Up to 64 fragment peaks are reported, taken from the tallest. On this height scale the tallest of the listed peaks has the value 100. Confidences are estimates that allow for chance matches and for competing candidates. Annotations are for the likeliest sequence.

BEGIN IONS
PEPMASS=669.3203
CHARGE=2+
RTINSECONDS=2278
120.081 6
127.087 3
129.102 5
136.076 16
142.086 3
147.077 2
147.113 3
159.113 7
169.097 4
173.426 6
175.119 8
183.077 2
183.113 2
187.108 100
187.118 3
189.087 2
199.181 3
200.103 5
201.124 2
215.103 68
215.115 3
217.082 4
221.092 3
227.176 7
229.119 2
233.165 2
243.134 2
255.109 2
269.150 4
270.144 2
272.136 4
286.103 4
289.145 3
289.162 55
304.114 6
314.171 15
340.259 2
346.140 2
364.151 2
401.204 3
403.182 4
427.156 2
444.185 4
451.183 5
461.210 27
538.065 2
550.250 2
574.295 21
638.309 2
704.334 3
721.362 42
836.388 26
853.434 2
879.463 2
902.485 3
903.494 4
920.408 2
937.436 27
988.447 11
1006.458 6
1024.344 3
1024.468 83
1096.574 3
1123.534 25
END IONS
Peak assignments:
120.081: imm F
175.119: y1
187.108: a2
189.087: int ST
215.103: b2
217.082: int TD
272.136: y2-NH3
286.103: int STD-H2O
289.162: y2
304.114: int STD
314.171: b3
346.140: int TDF-H2O
364.151: int TDF
401.204: b4
403.182: int VSTD
444.185: y4-NH3
451.183: int STDF
461.210: y4
574.295: y5
704.334: y6-NH3
721.362: y6
836.388: y7
920.408: y8-NH3
937.436: y8
1006.458: y9-H2O
1024.468: y9
1123.534: y10
Candidates:
* DVVSTDFIGDNR	0.99
Mods: none | Theoretical neutral mass: 1336.6259 Da | Precursor mass error: +0.1 ppm | Explained intensity: 80% | Bonds covered: 9 of 11 | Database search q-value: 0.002 | Source protein: Glyceraldehyde-3-phosphate dehydrogenase (A3FMH0) | Position in protein: 282-293 | Protein's organism: Beta vulgaris | Observed mass: 1336.626 Da | Peptide ends: one end was not made by the enzyme | Stretches of unproven order: D1-V2, G9-D10

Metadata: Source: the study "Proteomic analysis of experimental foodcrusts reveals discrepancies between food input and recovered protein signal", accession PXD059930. Salmon, beef fat and beetroot were mixed in 20% steps (21 mixtures), cooked repeatedly in ceramic vessels and the charred foodcrust was sampled after the 1st, 5th and 9th cooking and after 52 days of burial. Proteomics tested how well the recovered proteins reflect the food input. This deposit holds a few food reference runs and a foodcrust run. Protease used: trypsin. The spectra come from Orbitrap Fusion, and fragmentation was by HCD.